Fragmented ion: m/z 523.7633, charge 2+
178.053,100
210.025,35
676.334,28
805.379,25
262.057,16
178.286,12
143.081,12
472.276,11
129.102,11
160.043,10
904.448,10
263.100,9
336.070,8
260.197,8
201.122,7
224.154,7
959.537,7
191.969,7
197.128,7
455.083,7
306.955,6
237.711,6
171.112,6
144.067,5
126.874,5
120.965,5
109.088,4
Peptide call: AAVEGM[Oxidation]PDIK, 99%
Modifications: oxidation on M6
Precursor mass error: +0.6 ppm
Matched intensity: 28%
Cleavages seen: 5 of 9
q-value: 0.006
Source protein: Large ribosomal subunit protein bL20m (mRpL20, Q9VU36)
Protein positions: 124-133
Stretches of unproven order: G5-M6, P7-D8, I9-K10
Assignments: [(129.102, "y1-H2O"), (143.081, "b2"), (260.197, "y2"), (472.276, "y4"), (676.334, "y6"), (805.379, "y7"), (904.448, "y8")]

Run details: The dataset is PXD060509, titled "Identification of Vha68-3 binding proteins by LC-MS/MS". The specimen is from Drosophila melanogaster. The protease used was trypsin. The instrument in this experiment was Orbitrap Fusion Lumos. These are deconvoluted peaks, so an ion of higher charge, the precursor included, can appear at its 1+ m/z.